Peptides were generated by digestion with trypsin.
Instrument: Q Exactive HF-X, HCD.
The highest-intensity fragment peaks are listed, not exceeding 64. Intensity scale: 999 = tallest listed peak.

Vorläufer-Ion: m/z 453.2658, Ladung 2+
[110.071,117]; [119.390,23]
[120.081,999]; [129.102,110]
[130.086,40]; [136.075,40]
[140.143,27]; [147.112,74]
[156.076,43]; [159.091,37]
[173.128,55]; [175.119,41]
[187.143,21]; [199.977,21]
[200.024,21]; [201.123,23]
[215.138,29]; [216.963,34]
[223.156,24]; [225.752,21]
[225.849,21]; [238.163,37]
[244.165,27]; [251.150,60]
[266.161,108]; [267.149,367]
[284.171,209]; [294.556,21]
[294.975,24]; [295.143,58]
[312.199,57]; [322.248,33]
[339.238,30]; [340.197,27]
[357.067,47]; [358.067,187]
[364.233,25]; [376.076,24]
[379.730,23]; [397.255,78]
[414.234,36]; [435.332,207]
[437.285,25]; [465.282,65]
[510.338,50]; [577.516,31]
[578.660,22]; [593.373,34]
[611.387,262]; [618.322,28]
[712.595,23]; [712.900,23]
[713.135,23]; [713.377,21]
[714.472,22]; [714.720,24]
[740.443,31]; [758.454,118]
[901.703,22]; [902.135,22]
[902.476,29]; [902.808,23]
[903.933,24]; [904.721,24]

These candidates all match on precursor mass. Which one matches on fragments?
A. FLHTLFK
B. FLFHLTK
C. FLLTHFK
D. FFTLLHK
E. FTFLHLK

Final answer: D, FFTLLHK. Matched b and y ions per candidate: 3 for A, 3 for B, 3 for C, 8 for D and 5 for E.

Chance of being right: 99%
What each peak is:
  147.112 y1
  284.171 y2
  397.255 y3
  510.338 y4
  611.387 y5
  758.454 y6
  379.730 y6++
  295.143 b2
  129.102 y1-H2O
  130.086 y1-NH3
  266.161 y2-H2O
  593.373 y5-H2O
  740.443 y6-H2O
  267.149 a2
  187.143 internal TL-CO
  215.138 internal TL
  223.156 internal LH-CO
  251.150 internal LH
  364.233 internal LLH
  465.282 internal TLLH
  110.071 Imm-H
  120.081 Imm-F